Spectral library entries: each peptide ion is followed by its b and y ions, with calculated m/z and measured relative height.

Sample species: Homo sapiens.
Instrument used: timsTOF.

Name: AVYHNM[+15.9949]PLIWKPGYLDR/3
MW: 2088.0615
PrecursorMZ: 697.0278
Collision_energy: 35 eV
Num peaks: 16
366.660 70 b6++
471.235 61 b4
517.775 100 y8++
566.293 39 y4
585.278 54 b5
623.315 35 y5
679.385 55 y11++
720.367 85 y6
732.313 58 b6
752.903 44 y12++
848.462 43 y7
878.454 7 y14++
942.450 50 b8
1055.534 52 b9
1147.626 20 y9
1369.708 41 b11

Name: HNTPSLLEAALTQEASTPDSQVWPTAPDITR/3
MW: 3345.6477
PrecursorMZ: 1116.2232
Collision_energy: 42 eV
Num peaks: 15
528.777 100 y9++
601.330 69 y5
624.833 75 b12++
672.367 82 y6
763.410 46 b7
791.897 77 y14++
832.418 55 b16++
842.420 86 y15++
870.468 78 y8
892.452 96 b8
963.489 60 b9
1034.526 66 b10
1056.547 8 y9
1239.101 56 b23++
1582.786 9 y14

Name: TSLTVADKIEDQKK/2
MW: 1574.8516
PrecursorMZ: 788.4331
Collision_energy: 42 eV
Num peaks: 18
275.208 78 y2
403.219 98 b4
403.266 45 y3
502.287 81 b5
518.293 96 y4
573.324 100 b6
647.336 55 y5
688.351 74 b7
760.420 89 y6
888.515 54 y7
929.530 24 b9
1003.542 79 y8
1058.573 54 b10
1074.579 84 y9
1173.600 30 b11
1173.647 71 y10
1274.695 44 y11
1387.779 11 y12

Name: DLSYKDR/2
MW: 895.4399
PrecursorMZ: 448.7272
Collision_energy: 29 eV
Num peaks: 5
316.150 100 b3
418.241 40 y3
581.304 57 y4
668.336 69 y5
722.336 51 b6

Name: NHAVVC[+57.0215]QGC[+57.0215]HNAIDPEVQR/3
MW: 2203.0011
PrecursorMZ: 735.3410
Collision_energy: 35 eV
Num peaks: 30
252.109 32 b2
303.178 33 y2
323.146 35 b3
402.246 39 y3
405.190 28 b7++
422.215 36 b4
521.270 47 y9++
521.283 34 b5
582.245 40 b10++
589.799 33 y10++
628.341 100 y5
639.267 26 b11++
669.815 26 y11++
674.785 33 b12++
698.325 45 y12++
731.327 39 b13++
743.368 26 y6
762.355 42 y13++
788.841 28 b14++
809.372 21 b7
842.370 42 y14++
856.452 31 y7
891.904 26 y15++
927.489 49 y8
941.438 83 y16++
976.957 40 y17++
1026.424 26 b9
1041.532 31 y9
1163.483 29 b10
1338.622 16 y11

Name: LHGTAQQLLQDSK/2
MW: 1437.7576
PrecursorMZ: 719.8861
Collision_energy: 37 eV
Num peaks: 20
234.145 62 y2
251.150 100 b2
308.172 46 b3
349.172 62 y3
409.219 38 b4
477.230 42 y4
480.257 58 b5
590.314 54 y5
608.315 50 b6
703.398 67 y6
736.374 59 b7
831.457 54 y7
849.458 74 b8
959.516 54 y8
962.542 40 b9
1030.553 25 y9
1090.600 30 b10
1131.600 21 y10
1188.622 51 y11
1205.627 69 b11